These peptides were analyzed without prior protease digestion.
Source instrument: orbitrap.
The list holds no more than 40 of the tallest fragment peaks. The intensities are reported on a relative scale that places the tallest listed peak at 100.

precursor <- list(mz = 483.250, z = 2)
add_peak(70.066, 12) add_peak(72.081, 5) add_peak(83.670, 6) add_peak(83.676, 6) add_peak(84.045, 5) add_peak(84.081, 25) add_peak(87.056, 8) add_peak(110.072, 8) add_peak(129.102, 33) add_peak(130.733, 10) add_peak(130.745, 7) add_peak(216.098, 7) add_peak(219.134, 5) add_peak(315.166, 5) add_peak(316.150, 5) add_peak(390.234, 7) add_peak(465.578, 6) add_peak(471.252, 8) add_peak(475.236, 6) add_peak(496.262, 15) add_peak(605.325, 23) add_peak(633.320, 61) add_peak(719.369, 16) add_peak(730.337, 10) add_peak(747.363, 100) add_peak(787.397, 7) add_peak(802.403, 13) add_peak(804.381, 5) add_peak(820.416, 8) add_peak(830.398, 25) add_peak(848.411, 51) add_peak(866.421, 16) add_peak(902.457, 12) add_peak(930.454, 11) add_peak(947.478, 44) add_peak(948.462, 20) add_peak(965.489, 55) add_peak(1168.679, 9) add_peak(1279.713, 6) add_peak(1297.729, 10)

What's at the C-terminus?
It is valine (V).

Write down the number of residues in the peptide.
8 amino acid residues.

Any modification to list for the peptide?
None to report.

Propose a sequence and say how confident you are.
RPNQHNTV
Reliability: 99%
Other contenders: none in contention

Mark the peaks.
219.134: y2, 496.262: b4, 633.320: b5, 747.363: b6, 848.411: b7, 315.166: y3-H2O, 316.150: y3-NH3, 730.337: b6-NH3, 830.398: b7-H2O, 605.325: a5, 719.369: a6, 820.416: a7, 965.489: prec, 216.098: internal-NT, 70.066: P immonium, 72.081: V immonium, 84.045: Q-NH3 immonium, 87.056: N immonium, 110.072: H immonium

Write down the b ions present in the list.
b4, b5, b6 and b7.

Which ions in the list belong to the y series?
y2.